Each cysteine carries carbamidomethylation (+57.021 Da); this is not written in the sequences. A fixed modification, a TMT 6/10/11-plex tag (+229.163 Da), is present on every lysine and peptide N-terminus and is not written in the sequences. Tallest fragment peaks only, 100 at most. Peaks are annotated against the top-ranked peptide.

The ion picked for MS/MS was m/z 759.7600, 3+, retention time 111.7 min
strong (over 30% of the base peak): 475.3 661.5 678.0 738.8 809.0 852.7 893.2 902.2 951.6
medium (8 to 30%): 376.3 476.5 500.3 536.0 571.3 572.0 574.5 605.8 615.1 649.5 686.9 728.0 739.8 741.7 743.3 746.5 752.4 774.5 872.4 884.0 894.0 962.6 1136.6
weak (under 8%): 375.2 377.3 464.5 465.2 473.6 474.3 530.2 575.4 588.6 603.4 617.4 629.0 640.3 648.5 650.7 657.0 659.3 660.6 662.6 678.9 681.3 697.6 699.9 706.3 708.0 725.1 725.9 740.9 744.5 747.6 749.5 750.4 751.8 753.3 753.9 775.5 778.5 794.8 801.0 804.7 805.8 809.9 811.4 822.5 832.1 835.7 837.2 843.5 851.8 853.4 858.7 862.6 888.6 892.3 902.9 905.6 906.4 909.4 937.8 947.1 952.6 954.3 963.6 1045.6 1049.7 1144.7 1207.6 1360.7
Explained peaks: 893.2: b16-H2O++; 809.0: b14++; 475.3: y2; 951.6: b17++; 661.5: y4; 902.2: b16++; 852.7: b15++; 678.0: b12-H2O++; 774.5: y5; 376.3: y1; 649.5: b11-H2O++; 574.5: y3; 571.3: b9++; 686.9: b12++; 536.0: b8++; 615.1: b10++; 476.5: y2 isotope; 743.3: b13-H2O++; 1136.6: y9; 962.6: y7; 752.4: b13++; 605.8: b10-H2O++; 500.3: b7++; 662.6: y4 isotope; 1207.6: y10; 1049.7: y8; 905.6: y6; 963.6: y7 isotope; 775.5: y5 isotope; 906.4: y6 isotope; 575.4: y3 isotope; 377.3: y1 isotope
Candidate sequences:
- SYTPLHAAASSGMISVVK (0.99)
Elemental formula: C96[13C]8H171N23[15N]2O29S
Error: -1.0 ppm
Matched intensity: 67%
Backbone bonds with an ion: 11 of 17
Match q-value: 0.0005
Protein's organism: Homo sapiens
Order taken from the database: S1-A7

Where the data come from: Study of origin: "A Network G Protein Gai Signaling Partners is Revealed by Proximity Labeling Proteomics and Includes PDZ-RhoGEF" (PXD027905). Sample: Homo sapiens. The proteins were cleaved with trypsin. Fragmentation was carried out by CID, with Orbitrap Fusion as the instrument. Fragments were measured at unit resolution, so match them within 0.5 m/z.